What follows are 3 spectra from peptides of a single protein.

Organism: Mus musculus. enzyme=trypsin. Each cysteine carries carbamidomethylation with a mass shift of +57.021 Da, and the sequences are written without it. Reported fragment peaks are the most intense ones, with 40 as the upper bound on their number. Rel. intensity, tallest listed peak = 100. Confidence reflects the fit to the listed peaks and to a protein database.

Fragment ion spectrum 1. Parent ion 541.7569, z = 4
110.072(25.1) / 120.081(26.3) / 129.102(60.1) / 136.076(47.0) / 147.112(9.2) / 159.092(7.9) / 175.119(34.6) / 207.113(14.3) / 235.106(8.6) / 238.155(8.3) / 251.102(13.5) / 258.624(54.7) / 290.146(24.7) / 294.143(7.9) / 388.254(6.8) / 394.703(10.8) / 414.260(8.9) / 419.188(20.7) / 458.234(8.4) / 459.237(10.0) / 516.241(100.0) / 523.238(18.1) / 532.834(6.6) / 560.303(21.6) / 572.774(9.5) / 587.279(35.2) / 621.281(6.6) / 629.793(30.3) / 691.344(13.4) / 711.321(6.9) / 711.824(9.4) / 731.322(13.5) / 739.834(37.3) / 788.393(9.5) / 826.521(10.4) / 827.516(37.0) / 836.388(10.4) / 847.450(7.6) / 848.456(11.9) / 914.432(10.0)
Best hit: KMNSWFNHVNYGVAPEDR
Confidence in the match: almost certain
Competing matches: none close
Fragment assignments: imm H = 110.072, imm F = 120.081, imm Y = 136.076, imm W = 159.092, y1 = 175.119, y4++ = 258.624, y2 = 290.146, y5++ = 294.143, y3 = 419.188, y4 = 516.241, b8++ = 523.238, b9++ = 572.774, y5 = 587.279, b10-NH3++ = 621.281, b10++ = 629.793, b11++ = 711.321, b11++ M+1 = 711.824, b12-NH3++ = 731.322, b12++ = 739.834

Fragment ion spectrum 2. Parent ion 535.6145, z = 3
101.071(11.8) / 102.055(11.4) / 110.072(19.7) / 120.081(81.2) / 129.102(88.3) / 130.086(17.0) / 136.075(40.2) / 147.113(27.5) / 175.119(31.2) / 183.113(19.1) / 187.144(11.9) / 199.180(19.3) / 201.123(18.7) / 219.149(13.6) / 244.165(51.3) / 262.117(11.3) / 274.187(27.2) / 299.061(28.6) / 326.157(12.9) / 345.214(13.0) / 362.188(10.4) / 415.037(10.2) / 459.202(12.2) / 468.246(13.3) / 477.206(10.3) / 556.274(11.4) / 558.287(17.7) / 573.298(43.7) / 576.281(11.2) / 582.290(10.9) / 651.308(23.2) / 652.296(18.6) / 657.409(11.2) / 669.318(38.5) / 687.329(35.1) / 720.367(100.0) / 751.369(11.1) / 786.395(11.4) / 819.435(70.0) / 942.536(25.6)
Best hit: EVKENSVVFNNTPK
Confidence in the match: almost certain
Competing matches: none close
Fragment assignments: a1 = 102.055, imm F = 120.081, y1-H2O = 129.102, y1-NH3 = 130.086, y1 = 147.113, a2 = 201.123, y2 = 244.165, internal FN = 262.117, y3 = 345.214, b4-H2O = 468.246, internal FNNT = 477.206, y5-NH3 = 556.274, y5 = 573.298, b5-H2O = 582.290, b6-H2O = 669.318, b6 = 687.329, y6 = 720.367, b7 = 786.395, y7 = 819.435

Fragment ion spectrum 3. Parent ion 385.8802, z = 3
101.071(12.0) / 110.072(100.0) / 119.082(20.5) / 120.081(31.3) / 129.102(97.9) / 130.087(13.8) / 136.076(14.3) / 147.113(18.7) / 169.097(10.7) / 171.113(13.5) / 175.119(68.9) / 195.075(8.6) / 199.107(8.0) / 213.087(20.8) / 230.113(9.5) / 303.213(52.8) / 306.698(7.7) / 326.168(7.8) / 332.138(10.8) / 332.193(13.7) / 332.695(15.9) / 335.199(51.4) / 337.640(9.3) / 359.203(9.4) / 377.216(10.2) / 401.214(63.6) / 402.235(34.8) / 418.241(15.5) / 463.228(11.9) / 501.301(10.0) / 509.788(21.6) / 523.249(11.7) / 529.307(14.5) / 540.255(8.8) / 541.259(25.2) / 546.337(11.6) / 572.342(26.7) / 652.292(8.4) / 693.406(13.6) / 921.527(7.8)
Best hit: HPDIFKDKR
Confidence in the match: almost certain
Competing matches: none close
Fragment assignments: imm H = 110.072, imm F = 120.081, y1 = 175.119, internal PD = 213.087, y2 = 303.213, b3-H2O = 332.138, y3-NH3 = 401.214, y3 = 418.241, b4 = 463.228, y8++ = 509.788, y4-NH3 = 529.307, y4 = 546.337, y5 = 693.406, y7 = 921.527

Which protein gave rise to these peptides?
Flavin-containing monooxygenase 1 (Fmo1, P50285).

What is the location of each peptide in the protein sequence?
HPDIFKDKR (178-186), KMNSWFNHVNYGVAPEDR (259-276), EVKENSVVFNNTPK (305-318).

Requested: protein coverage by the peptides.
8% coverage, from 41 of 532 residues.